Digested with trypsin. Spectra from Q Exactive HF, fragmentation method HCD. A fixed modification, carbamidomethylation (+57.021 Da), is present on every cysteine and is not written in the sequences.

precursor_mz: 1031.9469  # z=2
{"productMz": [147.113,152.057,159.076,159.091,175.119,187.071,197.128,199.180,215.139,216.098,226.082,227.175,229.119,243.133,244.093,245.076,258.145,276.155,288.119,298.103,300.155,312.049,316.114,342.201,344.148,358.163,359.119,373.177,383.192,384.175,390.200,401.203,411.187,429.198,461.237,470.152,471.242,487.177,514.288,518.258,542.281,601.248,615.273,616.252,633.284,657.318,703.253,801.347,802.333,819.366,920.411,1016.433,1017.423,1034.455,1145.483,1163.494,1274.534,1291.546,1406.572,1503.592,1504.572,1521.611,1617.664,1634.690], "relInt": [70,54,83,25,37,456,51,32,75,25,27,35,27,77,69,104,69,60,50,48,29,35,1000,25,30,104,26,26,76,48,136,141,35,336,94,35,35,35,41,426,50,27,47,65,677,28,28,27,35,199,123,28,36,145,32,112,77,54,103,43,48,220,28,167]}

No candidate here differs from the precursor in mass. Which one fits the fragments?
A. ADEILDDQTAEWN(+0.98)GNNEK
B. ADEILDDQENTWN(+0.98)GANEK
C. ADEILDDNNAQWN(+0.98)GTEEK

Chosen: B (ADEILDDQENTWN(+0.98)GANEK).

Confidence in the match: 0.99
Matched peaks: 316.11 b3 | 633.28 y6 | 187.07 b2 | 518.26 y5 | 429.20 b4 | 1521.61 y13 | 819.37 y7 | 1634.69 y14 | 1034.46 y9 | 401.20 a4 | 390.20 y3 | 920.41 y8 | 1163.49 y10 | 245.08 internal-DE | 358.16 internal-DEI | 1406.57 y12 | 461.24 y4 | 159.08 a2 | 243.13 internal-EI | 1274.53 y11-NH3 | 215.14 internal-EI-CO | 147.11 y1 | 244.09 internal-DQ | 258.15 y2-H2O | 616.25 y6-NH3 | 276.16 y2 | 1291.55 y11 | 542.28 b5 | 288.12 a3 | 298.10 b3-H2O | 1504.57 y13-NH3 | 615.27 y6-H2O | 1503.59 y13-H2O | 514.29 a5 | 1017.42 y9-NH3 | 411.19 b4-H2O | 802.33 y7-NH3 | 471.24 internal-DEIL | 227.18 internal-IL | 487.18 internal-DQEN | 199.18 internal-IL-CO | 1145.48 y10-H2O | 344.15 internal-LDD | 657.32 b6 | 1016.43 y9-H2O | 1617.66 y14-NH3 | 229.12 internal-LD | 801.35 y7-H2O | 359.12 internal-DDQ | 373.18 y3-NH3 | 216.10 internal-NT | 159.09 Imm-W | 342.20 internal-ILD